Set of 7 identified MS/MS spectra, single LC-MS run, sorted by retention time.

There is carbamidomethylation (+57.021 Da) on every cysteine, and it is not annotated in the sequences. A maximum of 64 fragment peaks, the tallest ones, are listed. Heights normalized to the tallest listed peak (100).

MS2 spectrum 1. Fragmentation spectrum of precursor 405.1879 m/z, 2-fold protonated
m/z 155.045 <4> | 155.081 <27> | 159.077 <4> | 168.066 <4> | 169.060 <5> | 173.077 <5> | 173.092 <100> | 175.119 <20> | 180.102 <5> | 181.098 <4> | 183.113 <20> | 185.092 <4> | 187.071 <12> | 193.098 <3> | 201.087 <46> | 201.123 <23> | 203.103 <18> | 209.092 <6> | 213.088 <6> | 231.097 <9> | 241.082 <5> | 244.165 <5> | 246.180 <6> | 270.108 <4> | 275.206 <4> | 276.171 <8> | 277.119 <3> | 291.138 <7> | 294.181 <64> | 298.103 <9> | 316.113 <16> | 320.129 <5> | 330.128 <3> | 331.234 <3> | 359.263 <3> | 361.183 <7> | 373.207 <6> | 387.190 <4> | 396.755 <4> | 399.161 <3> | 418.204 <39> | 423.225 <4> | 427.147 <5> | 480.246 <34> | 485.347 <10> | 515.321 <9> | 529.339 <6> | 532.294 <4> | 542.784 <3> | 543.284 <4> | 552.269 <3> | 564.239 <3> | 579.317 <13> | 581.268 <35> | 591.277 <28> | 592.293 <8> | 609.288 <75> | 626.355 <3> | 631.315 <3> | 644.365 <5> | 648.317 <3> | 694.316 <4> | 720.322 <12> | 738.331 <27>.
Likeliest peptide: AEEGEFK
Match probability: 99%
Monoisotopic mass: 808.3603 Da
Observed mass: 808.361 Da
Order not fixed by the main ion series: F6-K7
Peak labels: 159.08 = internal EG-CO, 169.06 = internal EG-H2O, 173.09 = a2, 187.07 = internal EG, 201.09 = b2, 276.17 = y2-H2O, 277.12 = internal EF, 294.18 = y2, 298.10 = internal EEG-H2O, 316.11 = internal EEG, 330.13 = b3, 423.23 = y3, 480.25 = y4, 591.28 = y5-H2O, 609.29 = y5, 720.32 = y6-H2O, 738.33 = y6

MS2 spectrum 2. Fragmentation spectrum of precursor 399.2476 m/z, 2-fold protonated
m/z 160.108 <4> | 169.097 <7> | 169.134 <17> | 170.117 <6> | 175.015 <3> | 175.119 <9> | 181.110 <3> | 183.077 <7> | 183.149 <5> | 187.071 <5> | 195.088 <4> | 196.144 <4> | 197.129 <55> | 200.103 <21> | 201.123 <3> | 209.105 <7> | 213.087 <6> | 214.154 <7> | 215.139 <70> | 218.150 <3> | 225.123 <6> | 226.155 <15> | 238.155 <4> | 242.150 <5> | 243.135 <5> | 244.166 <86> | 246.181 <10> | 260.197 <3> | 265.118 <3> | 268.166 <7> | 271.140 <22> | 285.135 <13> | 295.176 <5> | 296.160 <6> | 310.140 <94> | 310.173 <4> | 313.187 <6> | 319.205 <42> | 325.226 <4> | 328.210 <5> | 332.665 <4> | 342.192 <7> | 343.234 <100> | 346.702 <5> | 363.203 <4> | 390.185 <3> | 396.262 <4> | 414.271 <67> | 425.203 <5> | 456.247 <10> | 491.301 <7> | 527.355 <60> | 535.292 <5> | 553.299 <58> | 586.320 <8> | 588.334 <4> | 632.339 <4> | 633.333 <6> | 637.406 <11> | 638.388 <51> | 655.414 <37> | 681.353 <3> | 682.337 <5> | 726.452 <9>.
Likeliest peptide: AAQIAPVK
Match probability: 99%
Monoisotopic mass: 796.4807 Da
Observed mass: 796.481 Da
Order not fixed by the main ion series: V7-K8
Peak labels: 246.18 = y2, 268.17 = internal APV, 271.14 = b3, 313.19 = internal AQI, 325.23 = y3-H2O, 328.21 = y6^2, 343.23 = y3, 396.26 = y4-H2O, 414.27 = y4, 527.36 = y5, 535.29 = b6-NH3, 638.39 = y6-NH3, 655.41 = y6, 726.45 = y7

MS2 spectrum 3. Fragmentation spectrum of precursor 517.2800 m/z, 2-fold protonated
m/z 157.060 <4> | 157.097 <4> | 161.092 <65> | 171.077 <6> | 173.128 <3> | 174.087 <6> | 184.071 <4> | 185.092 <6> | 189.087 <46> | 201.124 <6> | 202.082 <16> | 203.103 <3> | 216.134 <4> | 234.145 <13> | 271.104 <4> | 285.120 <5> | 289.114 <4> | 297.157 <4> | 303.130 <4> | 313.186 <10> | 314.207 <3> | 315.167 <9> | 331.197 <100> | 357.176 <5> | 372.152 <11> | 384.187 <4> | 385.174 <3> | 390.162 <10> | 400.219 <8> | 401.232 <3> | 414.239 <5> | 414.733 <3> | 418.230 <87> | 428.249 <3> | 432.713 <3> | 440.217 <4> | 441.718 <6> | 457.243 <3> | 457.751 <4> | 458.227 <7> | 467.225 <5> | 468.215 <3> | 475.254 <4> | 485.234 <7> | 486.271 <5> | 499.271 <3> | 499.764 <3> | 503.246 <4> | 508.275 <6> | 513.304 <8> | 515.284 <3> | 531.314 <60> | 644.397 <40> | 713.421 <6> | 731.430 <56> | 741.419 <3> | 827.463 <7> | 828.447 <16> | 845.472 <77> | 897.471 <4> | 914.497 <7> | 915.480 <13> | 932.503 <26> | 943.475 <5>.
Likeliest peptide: TSNSLLSPSK
Match probability: 99%
Monoisotopic mass: 1032.5451 Da
Observed mass: 1032.545 Da
Order not fixed by the main ion series: S9-K10
Peak labels: 157.10 = internal SP-CO, 161.09 = a2, 171.08 = b2-H2O, 173.13 = internal SL-CO, 174.09 = internal SN-CO, 184.07 = internal SN-H2O, 185.09 = internal SP, 189.09 = b2, 201.12 = internal SL, 202.08 = internal SN, 216.13 = y2-H2O, 234.15 = y2, 271.10 = internal SNS-H2O, 285.12 = b3-H2O, 289.11 = internal SNS, 297.16 = internal NSL-H2O, 303.13 = b3, 313.19 = y3-H2O, 314.21 = internal SLL, 315.17 = internal NSL, 331.20 = y3, 372.15 = b4-H2O, 390.16 = b4, 400.22 = y4-H2O, 414.24 = y8-H2O^2, 418.23 = y4, 428.25 = internal NSLL, 457.75 = y9-H2O^2, 475.25 = a5, 485.23 = b5-H2O, 503.25 = b5, 508.28 = p-H2O^2, 513.30 = y5-H2O, 531.31 = y5, 644.40 = y6, 713.42 = y7-H2O, 731.43 = y7, 827.46 = y8-H2O, 828.45 = y8-NH3, 845.47 = y8, 914.50 = y9-H2O, 915.48 = y9-NH3, 932.50 = y9

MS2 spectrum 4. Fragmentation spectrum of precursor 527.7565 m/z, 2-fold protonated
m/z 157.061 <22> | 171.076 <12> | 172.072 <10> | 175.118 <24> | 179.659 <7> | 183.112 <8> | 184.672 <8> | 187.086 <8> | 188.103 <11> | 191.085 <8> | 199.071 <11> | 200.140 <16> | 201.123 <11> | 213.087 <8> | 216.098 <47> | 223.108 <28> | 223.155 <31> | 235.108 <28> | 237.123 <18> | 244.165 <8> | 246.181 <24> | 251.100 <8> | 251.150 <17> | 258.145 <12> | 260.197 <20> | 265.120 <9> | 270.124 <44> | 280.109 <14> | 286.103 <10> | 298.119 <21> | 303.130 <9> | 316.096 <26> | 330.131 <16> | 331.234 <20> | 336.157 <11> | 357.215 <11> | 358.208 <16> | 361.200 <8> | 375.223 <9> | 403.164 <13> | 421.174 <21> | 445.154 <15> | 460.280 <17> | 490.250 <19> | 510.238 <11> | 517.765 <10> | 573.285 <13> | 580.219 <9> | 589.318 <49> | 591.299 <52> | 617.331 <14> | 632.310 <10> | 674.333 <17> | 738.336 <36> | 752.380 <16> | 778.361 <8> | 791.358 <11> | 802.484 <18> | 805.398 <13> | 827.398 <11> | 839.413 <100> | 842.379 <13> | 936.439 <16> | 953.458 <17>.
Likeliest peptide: TNSYEEALK
Match probability: 99%
Monoisotopic mass: 1053.4979 Da
Observed mass: 1053.498 Da
Order not fixed by the main ion series: L8-K9
Peak labels: 188.10 = a2, 199.07 = b2-NH3, 216.10 = b2, 260.20 = y2, 286.10 = b3-NH3, 303.13 = b3, 330.13 = internal EEA, 331.23 = y3, 460.28 = y4, 589.32 = y5, 752.38 = y6, 839.41 = y7, 936.44 = y8-NH3, 953.46 = y8

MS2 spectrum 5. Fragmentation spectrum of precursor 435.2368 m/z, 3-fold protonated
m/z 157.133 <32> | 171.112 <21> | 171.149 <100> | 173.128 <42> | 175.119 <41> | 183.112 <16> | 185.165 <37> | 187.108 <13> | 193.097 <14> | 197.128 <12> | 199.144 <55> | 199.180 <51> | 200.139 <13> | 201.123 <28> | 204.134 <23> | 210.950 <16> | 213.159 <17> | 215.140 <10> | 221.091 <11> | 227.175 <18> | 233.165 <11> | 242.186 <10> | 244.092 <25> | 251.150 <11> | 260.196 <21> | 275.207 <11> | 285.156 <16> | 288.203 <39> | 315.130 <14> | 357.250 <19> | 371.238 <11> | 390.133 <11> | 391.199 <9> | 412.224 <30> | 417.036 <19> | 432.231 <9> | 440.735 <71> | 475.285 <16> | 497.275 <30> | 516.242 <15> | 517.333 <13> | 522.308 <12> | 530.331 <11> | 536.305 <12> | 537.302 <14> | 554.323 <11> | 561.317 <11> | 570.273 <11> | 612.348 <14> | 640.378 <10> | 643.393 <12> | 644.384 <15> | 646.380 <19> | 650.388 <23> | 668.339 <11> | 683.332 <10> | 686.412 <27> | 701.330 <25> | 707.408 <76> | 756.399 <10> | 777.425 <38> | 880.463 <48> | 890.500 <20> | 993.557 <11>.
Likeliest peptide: VANEIMEEIKK
Match probability: 90%
Monoisotopic mass: 1302.6853 Da
Observed mass: 1302.689 Da
Order not fixed by the main ion series: V1-A2, E8-I9
Peak labels: 171.11 = b2, 275.21 = y2, 285.16 = b3, 517.33 = y4, 646.38 = y5, 777.43 = y6, 890.50 = y7

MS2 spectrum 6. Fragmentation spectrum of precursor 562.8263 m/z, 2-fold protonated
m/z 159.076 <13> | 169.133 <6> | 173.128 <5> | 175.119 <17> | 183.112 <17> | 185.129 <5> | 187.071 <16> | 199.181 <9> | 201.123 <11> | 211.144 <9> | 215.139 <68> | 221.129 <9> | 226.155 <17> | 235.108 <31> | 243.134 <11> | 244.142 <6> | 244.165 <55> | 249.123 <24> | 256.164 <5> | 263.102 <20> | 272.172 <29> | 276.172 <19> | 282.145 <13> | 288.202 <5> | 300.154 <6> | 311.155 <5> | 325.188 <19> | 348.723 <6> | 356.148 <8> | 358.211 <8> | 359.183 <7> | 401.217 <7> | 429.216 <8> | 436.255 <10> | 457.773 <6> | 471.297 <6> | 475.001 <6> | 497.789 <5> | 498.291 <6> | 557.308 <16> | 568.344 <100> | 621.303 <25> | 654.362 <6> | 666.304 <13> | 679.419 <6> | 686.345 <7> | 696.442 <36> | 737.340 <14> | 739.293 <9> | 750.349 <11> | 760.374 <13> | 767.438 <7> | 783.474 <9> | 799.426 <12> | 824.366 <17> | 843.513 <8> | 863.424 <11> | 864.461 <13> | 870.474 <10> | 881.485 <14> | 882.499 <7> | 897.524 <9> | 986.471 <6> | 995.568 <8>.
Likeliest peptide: [Gln->pyro-Glu]-QVAFKPLNPK
Match probability: 99%
Monoisotopic mass: 1123.6390 Da
Observed mass: 1123.638 Da
Order not fixed by the main ion series: Q1-V2, P9-K10
Peak labels: 183.11 = a2, 226.16 = y2-H2O, 244.17 = y2, 282.15 = b3, 325.19 = internal PLN, 348.72 = y6^2, 358.21 = y3, 401.22 = a4, 429.22 = b4, 457.77 = y8^2, 471.30 = y4, 557.31 = b5, 568.34 = y5, 654.36 = b6, 679.42 = y6-NH3, 696.44 = y6, 767.44 = b7, 843.51 = y7, 864.46 = b8-NH3, 881.49 = b8, 897.52 = y8-NH3

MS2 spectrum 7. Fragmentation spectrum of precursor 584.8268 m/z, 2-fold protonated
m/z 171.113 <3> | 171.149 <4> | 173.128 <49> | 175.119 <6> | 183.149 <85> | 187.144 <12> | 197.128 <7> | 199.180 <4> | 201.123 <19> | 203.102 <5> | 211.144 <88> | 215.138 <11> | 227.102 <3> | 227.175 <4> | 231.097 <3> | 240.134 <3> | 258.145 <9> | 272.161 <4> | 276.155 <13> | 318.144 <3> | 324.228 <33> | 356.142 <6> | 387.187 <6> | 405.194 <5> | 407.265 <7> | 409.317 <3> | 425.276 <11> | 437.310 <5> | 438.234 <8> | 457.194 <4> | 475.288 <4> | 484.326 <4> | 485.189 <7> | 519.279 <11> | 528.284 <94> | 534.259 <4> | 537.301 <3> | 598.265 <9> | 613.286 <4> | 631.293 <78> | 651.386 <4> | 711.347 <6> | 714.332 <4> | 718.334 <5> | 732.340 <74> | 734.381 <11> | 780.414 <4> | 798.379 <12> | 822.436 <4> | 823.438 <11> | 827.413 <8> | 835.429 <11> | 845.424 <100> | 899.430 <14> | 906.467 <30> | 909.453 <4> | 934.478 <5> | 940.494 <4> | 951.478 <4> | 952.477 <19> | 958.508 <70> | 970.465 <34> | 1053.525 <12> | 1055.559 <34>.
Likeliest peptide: IPLLTPEEEK
Match probability: 99%
Monoisotopic mass: 1167.6387 Da
Observed mass: 1167.639 Da
Order not fixed by the main ion series: P6-E7, E9-K10
Peak labels: 183.15 = a2, 187.14 = internal LT-CO, 197.13 = internal LT-H2O, 199.18 = internal LL-CO, 211.14 = b2, 215.14 = internal LT, 227.10 = internal PE, 227.18 = internal LL, 258.15 = y2-H2O, 276.16 = y2, 324.23 = b3, 356.14 = internal PEE, 387.19 = y3-H2O, 405.19 = y3, 409.32 = a4, 425.28 = internal PLLT, 437.31 = b4, 457.19 = internal TPEE, 485.19 = internal PEEE, 519.28 = y9-H2O^2, 528.28 = y9^2, 613.29 = y5-H2O, 631.29 = y5, 714.33 = y6-H2O, 732.34 = y6, 827.41 = y7-H2O, 845.42 = y7, 940.49 = y8-H2O, 958.51 = y8, 1055.56 = y9
Likely co-fragmented peptide: TVATSIEM[Oxidation]FR/2 at m/z 585.79, with 175.12 = y1, 201.12 = b2, 272.16 = b3, 598.27 = y4, 711.35 = y5, 798.38 = y6, 899.43 = y7, 970.47 = y8

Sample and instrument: The sample is from Aquifex aeolicus. Sample conditions: strain: VF5; material: cells; medium: SME mineral medium with thiosulfate under H2/CO2; time: late exponential phase; extract: total protein extract (5% SDS), S-Trap digestion. Digest: trypsin. Acquisition: HCD on Q Exactive.